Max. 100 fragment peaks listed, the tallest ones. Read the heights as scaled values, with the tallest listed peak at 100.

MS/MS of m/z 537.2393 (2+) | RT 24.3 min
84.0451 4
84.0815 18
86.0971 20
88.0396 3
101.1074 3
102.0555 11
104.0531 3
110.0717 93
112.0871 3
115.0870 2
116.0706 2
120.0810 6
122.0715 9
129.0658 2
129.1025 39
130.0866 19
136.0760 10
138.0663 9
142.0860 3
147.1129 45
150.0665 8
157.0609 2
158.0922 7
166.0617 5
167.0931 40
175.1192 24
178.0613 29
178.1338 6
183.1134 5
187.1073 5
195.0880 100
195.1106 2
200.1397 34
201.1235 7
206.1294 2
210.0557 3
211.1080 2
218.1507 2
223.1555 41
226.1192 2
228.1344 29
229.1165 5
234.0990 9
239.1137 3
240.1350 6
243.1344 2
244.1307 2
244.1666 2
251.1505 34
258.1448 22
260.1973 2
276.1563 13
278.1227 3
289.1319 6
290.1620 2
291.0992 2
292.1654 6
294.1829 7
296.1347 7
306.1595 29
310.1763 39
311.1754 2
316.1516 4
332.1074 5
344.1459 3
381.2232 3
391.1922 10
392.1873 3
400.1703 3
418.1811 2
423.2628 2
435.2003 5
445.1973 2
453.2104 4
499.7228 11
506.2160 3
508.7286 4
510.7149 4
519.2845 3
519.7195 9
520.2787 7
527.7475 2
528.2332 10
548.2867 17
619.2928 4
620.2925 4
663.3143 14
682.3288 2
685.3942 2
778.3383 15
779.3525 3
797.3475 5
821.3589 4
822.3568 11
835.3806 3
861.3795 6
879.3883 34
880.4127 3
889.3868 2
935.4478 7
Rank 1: GHTDDIEMR
Probability: 99%
Formula: C42H68N14O17S | Precursor mass error: +3.1 ppm | Explained intensity: 45% | Bond coverage: 8 of 8 | Species: Caenorhabditis elegans | Measured neutral mass: 1072.464 Da | Order not shown by the fragments: none
Assigned peaks: 175.1192 [y1], 306.1595 [y2], 435.2003 [y3], 548.2867 [y4], 663.3143 [y5], 778.3383 [y6], 879.3883 [y7], 508.7286 [y8++], 195.0880 [b2], 296.1347 [b3], 158.0922 [y1-NH3], 289.1319 [y2-NH3], 861.3795 [y7-H2O], 499.7228 [y8-H2O++], 278.1227 [b3-H2O], 167.0931 [a2], 528.2332 [precursor-H2O++], 201.1235 [int(DI-CO)], 229.1165 [int(DI)], 239.1137 [int(HT)], 243.1344 [int(IE)], 332.1074 [int(TDD)], 344.1459 [int(DDI)], 84.0451 [immonium E-H2O], 86.0971 [immonium L/I], 88.0396 [immonium D], 102.0555 [immonium E], 104.0531 [immonium M], 110.0717 [immonium H], 112.0871 [immonium R-NH3]

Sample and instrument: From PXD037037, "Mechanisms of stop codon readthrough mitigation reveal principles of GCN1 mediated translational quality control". The study covers Caenorhabditis elegans and Homo sapiens. Protease for the digest: trypsin. The mass spectrometer used was Q Exactive HF, with HCD as the fragmentation method.